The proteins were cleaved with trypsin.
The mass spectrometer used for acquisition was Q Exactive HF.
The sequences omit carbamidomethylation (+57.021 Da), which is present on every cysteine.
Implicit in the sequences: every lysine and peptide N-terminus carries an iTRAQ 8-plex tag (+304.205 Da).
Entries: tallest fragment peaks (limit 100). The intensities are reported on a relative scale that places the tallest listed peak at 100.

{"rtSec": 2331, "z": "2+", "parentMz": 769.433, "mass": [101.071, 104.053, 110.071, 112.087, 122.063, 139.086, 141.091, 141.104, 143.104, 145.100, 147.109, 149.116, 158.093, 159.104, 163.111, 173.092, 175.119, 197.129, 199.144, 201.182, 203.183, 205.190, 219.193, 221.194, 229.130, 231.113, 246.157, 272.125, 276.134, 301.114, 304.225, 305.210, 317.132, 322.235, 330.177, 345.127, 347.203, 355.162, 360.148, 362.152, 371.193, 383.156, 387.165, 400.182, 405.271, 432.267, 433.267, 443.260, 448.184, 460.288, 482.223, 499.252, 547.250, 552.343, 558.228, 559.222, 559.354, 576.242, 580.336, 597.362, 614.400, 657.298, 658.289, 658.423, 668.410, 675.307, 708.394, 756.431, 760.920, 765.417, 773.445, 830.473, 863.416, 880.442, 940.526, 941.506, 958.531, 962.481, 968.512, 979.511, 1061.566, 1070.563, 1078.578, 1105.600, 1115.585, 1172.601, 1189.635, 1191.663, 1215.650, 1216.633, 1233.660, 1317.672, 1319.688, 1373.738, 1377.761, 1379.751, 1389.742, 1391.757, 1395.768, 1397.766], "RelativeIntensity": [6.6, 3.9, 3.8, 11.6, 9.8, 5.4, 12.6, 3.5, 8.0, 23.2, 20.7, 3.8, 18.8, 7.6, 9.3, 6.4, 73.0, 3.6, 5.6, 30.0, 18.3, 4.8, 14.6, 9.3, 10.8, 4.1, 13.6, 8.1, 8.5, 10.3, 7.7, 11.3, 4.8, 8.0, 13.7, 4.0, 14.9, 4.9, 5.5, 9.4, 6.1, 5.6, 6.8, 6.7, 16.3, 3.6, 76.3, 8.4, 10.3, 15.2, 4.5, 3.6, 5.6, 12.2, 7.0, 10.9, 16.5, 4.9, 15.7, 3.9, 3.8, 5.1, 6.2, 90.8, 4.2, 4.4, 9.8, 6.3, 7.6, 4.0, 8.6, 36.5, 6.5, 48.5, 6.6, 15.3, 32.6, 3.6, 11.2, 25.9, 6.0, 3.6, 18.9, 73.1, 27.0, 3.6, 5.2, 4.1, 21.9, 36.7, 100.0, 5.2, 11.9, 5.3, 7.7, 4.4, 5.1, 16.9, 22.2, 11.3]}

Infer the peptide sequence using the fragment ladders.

For the precursor at m/z 769.433 in charge state 2+, the neutral mass is 1536.851 Da.

Beginning at water plus a proton (19.018), read the y ions from the C-terminus:
y1 175.119: +156.101 = R
y2 246.157: +71.038 = A
y3 347.203: +101.046 = T
y4 460.288: +113.085 = L/I
y5 559.354: +99.066 = V
y6 658.423: +99.069 = V
y7 773.445: +115.022 = D
y8 830.473: +57.028 = G
y9 958.531: +128.058 = Q
y10 1105.600: +147.069 = F
Last y -> MH+ (whole peptide): 432.26 = Q with the terminal +304.21

b fragments, read from the N-terminus, starting with one proton (1.007):
b1 433.267: +432.260 = Q with the terminal +304.21
b2 580.336: +147.069 = F
b3 708.394: +128.058 = Q
b4 765.417: +57.023 = G
b5 880.442: +115.025 = D
b6 979.511: +99.069 = V
b7 1078.578: +99.067 = V
b8 1191.663: +113.085 = L/I
Gap from the last b ion to MH+ - H2O: 328.19 = unidentified residues

The peptide matched here is QFQGDVVLTAR; its mass is calculated as 1536.857 Da. The mass differences alone cannot distinguish L from I.

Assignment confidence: 0.99
Peak annotations:
- 175.119: y1
- 246.157: y2
- 347.203: y3
- 460.288: y4
- 559.354: y5
- 658.423: y6
- 773.445: y7
- 830.473: y8
- 958.531: y9
- 1105.600: y10
- 433.267: b1
- 580.336: b2
- 708.394: b3
- 765.417: b4
- 880.442: b5
- 979.511: b6
- 1078.578: b7
- 1191.663: b8
- 158.093: y1-NH3
- 229.130: y2-NH3
- 330.177: y3-NH3
- 443.260: y4-NH3
- 756.431: y7-NH3
- 940.526: y9-H2O
- 941.506: y9-NH3
- 863.416: b5-NH3
- 962.481: b6-NH3
- 1061.566: b7-NH3
- 405.271: a1
- 552.343: a2
- 760.920: precursor-NH3^2
- 173.092: int TA
- 199.144: int VV
- 272.125: int GDV
- 276.134: int FQ
- 301.114: int QGD
- 371.193: int GDVV
- 400.182: int QGDV
- 448.184: int FQGD
- 101.071: imm(Q)
- 112.087: imm(R-NH3)
- 305.210: tag ion